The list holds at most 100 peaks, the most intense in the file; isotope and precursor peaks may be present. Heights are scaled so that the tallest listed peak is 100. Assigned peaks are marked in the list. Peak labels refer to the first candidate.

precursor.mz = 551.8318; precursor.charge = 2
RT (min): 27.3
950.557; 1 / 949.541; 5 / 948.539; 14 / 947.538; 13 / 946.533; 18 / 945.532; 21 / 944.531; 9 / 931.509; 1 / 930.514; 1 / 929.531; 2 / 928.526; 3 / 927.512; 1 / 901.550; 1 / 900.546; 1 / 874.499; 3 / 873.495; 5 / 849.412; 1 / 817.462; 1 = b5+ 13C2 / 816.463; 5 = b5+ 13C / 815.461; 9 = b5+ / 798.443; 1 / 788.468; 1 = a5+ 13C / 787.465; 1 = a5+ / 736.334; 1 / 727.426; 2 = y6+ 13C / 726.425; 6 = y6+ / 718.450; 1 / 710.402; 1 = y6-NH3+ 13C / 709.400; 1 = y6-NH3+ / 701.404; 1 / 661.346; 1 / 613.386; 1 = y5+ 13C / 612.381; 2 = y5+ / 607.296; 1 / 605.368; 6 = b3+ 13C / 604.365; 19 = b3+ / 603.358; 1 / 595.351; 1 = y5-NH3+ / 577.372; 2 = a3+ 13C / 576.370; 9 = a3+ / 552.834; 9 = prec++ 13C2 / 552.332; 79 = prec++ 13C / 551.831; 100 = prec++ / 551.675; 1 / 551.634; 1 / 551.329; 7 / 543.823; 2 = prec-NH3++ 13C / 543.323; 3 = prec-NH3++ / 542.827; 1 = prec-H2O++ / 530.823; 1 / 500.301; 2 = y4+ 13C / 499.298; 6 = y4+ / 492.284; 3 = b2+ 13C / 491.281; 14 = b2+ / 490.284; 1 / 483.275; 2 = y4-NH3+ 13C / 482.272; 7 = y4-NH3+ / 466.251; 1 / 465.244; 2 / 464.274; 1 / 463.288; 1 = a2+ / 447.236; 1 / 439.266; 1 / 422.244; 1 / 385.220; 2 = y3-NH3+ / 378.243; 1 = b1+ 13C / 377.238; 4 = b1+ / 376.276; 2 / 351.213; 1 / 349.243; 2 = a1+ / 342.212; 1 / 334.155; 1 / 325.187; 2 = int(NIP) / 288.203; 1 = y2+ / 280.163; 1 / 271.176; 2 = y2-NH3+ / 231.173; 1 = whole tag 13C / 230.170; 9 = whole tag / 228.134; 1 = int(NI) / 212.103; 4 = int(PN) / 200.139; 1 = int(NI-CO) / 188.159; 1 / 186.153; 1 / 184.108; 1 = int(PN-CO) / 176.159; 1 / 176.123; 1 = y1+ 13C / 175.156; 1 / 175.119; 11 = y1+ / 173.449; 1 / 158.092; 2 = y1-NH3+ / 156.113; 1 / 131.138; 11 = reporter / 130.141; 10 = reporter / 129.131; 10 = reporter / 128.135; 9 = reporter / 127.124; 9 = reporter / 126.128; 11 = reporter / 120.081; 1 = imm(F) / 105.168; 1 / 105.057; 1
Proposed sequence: [TMT6plex]-FNIPNLR
ID confidence: 99%
Other contenders: none in contention
Mods: a TMT 6/10/11-plex tag on the N-terminus | Error: -0.7 ppm | Intensity explained: 75% | Cleavages seen: 5 of 6 | From protein: V-type proton ATPase subunit C (VHA-C, Q9SDS7) | Protein positions: 39-45 | Measured neutral mass: 1101.649 Da | Stretches of unproven order: P4-N5

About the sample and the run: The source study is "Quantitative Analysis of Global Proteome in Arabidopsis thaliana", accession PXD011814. In terms of species, the sample is from Arabidopsis thaliana. Sample details: material: seedling. Digestion enzyme: trypsin. Measured on Q Exactive (HCD).